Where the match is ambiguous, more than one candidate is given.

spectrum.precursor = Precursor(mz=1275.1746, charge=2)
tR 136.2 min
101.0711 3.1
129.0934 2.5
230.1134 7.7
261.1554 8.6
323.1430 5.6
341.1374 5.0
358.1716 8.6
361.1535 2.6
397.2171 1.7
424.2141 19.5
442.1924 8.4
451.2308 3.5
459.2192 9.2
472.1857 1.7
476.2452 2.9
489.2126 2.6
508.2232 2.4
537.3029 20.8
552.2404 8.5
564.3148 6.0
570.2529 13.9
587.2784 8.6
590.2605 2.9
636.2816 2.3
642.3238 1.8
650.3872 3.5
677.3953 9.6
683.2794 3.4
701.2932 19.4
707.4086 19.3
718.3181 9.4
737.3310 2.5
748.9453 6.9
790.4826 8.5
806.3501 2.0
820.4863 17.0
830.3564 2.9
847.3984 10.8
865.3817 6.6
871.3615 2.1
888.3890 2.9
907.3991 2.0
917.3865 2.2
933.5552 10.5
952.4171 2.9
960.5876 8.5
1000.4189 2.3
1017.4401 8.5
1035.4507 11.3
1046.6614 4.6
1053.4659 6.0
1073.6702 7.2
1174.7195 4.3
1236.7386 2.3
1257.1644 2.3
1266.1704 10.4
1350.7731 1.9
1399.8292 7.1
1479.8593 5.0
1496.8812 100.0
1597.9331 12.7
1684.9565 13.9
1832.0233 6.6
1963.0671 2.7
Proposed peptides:
* QTQTQMFSTPPQQLILGIIYNK (confidence 99%)
Modified residues: none | Chemical formula: C115H185N29O34S | Observed mass: 2548.335 Da | Order taken from the database: Q1-T2, P11-Q12, N21-K22
Assignments: {"101.0711": "a1", "230.1134": "b2", "261.1554": "y2", "358.1716": "b3", "361.1535": "int(TQM)", "424.2141": "y3", "442.1924": "b4-NH3", "451.2308": "int(PPQQ)", "459.2192": "b4", "489.2126": "int(QTQM)", "508.2232": "int(TQMF)", "537.3029": "y4", "564.3148": "int(PPQQL)", "570.2529": "b5-NH3", "587.2784": "b5", "650.3872": "y5", "677.3953": "int(PPQQLI)", "701.2932": "b6-NH3", "707.4086": "y6", "718.3181": "b6", "748.9453": "y13^2+", "820.4863": "y7", "865.3817": "b7", "952.4171": "b8", "1035.4507": "b9-H2O", "1046.6614": "y9", "1053.4659": "b9", "1174.7195": "y10", "1266.1704": "precursor-H2O^2+", "1399.8292": "y12", "1479.8593": "y13-NH3", "1496.8812": "y13", "1597.9331": "y14", "1684.9565": "y15", "1832.0233": "y16", "1963.0671": "y17"}

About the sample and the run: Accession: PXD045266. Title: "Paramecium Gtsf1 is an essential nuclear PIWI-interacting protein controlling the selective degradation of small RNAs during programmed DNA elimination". Derived from Paramecium triaurelia. Cleavage enzyme: trypsin. Instrument used: LTQ Orbitrap Elite.